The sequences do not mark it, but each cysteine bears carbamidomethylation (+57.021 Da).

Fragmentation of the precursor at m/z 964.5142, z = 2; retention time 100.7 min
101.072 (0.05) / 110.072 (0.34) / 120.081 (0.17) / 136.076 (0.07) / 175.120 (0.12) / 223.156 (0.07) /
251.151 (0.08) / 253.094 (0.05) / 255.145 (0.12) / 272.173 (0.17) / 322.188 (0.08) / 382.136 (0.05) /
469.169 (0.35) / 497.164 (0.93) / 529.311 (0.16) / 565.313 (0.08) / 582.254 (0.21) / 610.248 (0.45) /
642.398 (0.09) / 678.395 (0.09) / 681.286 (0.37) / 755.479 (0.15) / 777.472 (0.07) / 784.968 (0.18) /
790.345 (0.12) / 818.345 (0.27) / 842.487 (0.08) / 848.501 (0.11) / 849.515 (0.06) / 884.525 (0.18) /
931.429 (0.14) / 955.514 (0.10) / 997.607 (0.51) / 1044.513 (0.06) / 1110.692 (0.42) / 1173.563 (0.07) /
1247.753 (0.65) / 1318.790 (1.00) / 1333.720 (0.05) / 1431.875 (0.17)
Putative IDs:
1. DEDHIAHIIELLGSIPR	99%
Modifications: none
Precursor mass error: -1.3 ppm
Matched intensity: 91%
Protein: SRSF protein kinase 2 (SRPK2, P78362)
Order not shown by the fragments: D1-E2, G13-I15
Peak labels:
ion	m/z
y(1)	175.120
y(2)	272.173
y(5)	529.311
y(6)	642.398
y(7)	755.479
y(8)	884.525
y(9)	997.607
y(10)	1110.692
y(11)	1247.753
y(12)	1318.790
y(13)	1431.875
y(14)^2	784.968
y(15)^2	842.487
b(4)	497.164
b(5)	610.248
b(6)	681.286
b(7)	818.345
b(8)	931.429
b(9)	1044.513
b(10)	1173.563
y(2)-NH3	255.145
a(4)	469.169
a(5)	582.254
a(7)	790.345
precursor-H2O^2	955.514
internal-HI-CO	223.156
internal-HI	251.151
internal-DH	253.094
internal-HIA	322.188
internal-EDH	382.136
imm(H)	110.072

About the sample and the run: Biological source: Homo sapiens. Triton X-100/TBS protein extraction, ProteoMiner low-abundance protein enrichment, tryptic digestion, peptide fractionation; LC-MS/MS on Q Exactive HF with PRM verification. Sample details: material: kidney tissue; method: LC-MS/MS, Q Exactive HF. Protein cleavage by trypsin. The fragments were produced by HCD.